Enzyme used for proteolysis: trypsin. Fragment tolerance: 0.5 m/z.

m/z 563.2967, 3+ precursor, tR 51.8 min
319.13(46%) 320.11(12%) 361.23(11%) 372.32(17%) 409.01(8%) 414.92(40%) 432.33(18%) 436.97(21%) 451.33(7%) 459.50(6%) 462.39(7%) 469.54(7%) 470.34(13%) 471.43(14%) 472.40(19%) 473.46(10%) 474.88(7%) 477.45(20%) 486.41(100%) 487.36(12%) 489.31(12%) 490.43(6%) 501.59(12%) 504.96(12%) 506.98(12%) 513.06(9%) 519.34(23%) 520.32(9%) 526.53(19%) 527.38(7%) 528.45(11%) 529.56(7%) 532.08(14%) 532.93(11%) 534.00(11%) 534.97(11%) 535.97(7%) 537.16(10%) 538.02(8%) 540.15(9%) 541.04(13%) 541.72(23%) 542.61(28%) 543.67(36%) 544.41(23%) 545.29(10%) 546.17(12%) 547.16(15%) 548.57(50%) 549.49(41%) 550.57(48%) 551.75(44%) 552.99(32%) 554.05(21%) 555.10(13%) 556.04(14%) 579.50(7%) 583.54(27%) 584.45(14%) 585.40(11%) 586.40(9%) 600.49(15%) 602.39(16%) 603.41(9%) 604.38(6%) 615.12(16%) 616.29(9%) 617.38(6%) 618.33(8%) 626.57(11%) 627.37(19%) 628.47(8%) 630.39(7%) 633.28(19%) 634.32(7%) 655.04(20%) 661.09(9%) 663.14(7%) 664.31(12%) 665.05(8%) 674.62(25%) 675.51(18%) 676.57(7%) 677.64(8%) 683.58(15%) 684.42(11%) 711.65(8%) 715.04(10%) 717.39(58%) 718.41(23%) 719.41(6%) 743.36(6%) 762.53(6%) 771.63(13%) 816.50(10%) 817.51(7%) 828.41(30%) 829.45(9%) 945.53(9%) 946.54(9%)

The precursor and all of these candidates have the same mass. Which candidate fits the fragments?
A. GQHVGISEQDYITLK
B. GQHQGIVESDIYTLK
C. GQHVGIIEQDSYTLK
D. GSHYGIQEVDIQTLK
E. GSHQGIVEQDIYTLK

Best fit: D

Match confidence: firm
Ions assigned: 361.23 y3; 372.32 b7^2; 409.01 y7^2; 436.97 b8^2; 486.41 b9^2; 489.31 y4; 543.67 b10^2; 600.49 b11^2; 602.39 y5; 664.31 b12^2; 715.04 b13^2; 717.39 y6; 718.41 y6 iso1; 743.36 b7; 771.63 b14^2; 816.50 y7; 945.53 y8